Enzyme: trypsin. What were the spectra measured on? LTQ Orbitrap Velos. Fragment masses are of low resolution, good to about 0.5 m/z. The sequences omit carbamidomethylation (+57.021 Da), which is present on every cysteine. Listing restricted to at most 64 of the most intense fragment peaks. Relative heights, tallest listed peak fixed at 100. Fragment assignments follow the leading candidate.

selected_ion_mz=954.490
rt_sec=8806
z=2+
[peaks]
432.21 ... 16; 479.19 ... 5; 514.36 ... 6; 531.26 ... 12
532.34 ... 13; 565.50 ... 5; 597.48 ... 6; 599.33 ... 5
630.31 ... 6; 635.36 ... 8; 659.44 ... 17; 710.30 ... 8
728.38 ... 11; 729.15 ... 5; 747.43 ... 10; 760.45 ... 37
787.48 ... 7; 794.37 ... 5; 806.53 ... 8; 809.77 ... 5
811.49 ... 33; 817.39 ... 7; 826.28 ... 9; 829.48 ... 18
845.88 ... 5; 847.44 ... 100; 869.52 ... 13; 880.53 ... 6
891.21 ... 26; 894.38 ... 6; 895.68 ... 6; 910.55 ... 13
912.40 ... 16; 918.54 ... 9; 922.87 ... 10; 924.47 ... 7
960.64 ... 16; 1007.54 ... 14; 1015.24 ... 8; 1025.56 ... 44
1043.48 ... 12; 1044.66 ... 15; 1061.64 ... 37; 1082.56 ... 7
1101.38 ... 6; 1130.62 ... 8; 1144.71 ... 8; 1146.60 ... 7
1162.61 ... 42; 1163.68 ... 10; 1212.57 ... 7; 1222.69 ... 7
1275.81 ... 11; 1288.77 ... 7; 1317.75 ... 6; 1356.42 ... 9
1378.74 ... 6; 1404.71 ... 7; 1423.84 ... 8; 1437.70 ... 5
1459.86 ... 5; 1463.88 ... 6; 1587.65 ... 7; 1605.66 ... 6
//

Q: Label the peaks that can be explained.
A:
m/z 432.21: y3 +QER
m/z 531.26: y4 +V
m/z 659.44: y5 +Q
m/z 760.45: y6 +T
m/z 960.64: y8 +LS
m/z 1061.64: y9 +T
m/z 1162.61: y10 +T
m/z 1275.81: y11 +I
m/z 1463.88: y13 +ST
m/z 532.34: b5
m/z 1144.71: y10-H2O
m/z 728.38: b7-H2O
m/z 1130.62: b11-H2O
m/z 1459.86: b14-NH3
m/z 829.48: b8-H2O or y7-H2O
m/z 847.44: y7 or b8
m/z 1043.48: b10-H2O or y9-H2O
m/z 1163.68: y10 isotope

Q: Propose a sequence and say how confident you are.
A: DLTDSTITTLSTQVQER - firm, 99%

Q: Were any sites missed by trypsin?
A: Missed cleavages: none.